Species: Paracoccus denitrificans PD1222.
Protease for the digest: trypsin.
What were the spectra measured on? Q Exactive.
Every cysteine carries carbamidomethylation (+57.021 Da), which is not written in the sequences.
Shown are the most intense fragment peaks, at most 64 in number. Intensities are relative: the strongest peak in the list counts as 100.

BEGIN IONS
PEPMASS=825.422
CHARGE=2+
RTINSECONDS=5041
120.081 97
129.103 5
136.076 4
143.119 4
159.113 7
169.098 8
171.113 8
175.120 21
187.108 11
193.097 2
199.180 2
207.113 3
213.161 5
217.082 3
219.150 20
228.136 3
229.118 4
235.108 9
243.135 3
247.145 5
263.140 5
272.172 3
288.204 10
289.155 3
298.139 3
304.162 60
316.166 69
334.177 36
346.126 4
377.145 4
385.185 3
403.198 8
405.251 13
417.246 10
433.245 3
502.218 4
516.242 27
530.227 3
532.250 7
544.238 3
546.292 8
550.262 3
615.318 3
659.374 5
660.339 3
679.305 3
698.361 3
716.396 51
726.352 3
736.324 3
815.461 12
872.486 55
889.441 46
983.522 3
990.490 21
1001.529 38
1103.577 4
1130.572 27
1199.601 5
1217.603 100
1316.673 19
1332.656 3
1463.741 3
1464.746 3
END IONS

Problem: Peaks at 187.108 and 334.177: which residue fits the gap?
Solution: Peak-to-peak difference 147.069; matches phenylalanine (F), residue mass 147.068.

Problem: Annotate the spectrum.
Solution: [(120.081, "imm(F)"), (143.119, "internal GL-CO"), (159.113, "a2"), (169.098, "b2-H2O"), (171.113, "internal GL"), (175.120, "y1"), (187.108, "b2"), (207.113, "internal SF-CO"), (217.082, "internal SE"), (219.150, "internal FV-CO"), (235.108, "internal SF"), (243.135, "internal LE"), (247.145, "internal FV"), (288.204, "y2"), (316.166, "b3-H2O"), (334.177, "b3"), (346.126, "internal SEE"), (405.251, "a4"), (417.246, "y3"), (433.245, "b4"), (546.292, "y4"), (659.374, "y5"), (716.396, "y6"), (815.461, "y7"), (872.486, "y8"), (983.522, "y9-H2O"), (1001.529, "y9"), (1130.572, "y10"), (1199.601, "y11-H2O"), (1217.603, "y11"), (1316.673, "y12"), (1463.741, "y13"), (1464.746, "y13 M+1")]

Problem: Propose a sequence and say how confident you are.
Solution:
1. VSFVSEEGVGLEELR 0.99

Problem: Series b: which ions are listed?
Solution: b2, b3 and b4.

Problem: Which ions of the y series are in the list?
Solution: y1, y2, y3, y4, y5, y6, y7, y8, y9, y10, y11, y12 and y13.

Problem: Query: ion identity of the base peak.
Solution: m/z 1217.603 is assigned as y11, that is, the last 11 residues (SEEGVGLEELR), charge 1+.

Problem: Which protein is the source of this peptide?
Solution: Formyltetrahydrofolate deformylase (purU, A1B5A6), residues 49 to 63.